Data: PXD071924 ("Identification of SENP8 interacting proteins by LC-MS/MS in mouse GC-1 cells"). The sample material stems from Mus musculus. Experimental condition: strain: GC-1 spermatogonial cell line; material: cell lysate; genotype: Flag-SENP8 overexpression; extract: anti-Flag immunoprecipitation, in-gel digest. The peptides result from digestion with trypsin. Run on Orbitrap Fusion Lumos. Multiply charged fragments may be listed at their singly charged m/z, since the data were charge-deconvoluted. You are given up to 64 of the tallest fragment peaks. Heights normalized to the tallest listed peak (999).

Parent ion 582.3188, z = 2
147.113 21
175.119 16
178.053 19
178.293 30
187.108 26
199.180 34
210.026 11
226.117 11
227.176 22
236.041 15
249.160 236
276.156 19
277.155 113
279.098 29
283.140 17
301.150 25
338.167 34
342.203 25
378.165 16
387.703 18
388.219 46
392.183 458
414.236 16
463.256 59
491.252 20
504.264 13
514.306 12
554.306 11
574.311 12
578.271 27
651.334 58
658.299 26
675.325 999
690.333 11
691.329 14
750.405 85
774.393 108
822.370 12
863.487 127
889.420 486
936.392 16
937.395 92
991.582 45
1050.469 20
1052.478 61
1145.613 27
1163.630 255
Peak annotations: 147.113 (y1), 276.156 (y2), 283.140 (b3-18), 301.150 (b3), 414.236 (b4), 504.264 (y4), 651.334 (y5), 750.405 (y6), 863.487 (y7), 991.582 (y8), 1163.630 (precursor)
Possible peptides:
  GDKLVFVEEK | strong
Formula: C53H86N12O17 | Precursor mass error: -0.3 ppm | Intensity explained: 18% | Taxon: Mus musculus | Observed mass: 1162.623 Da | Order not fixed by the main ion series: G1-D2, V7-E8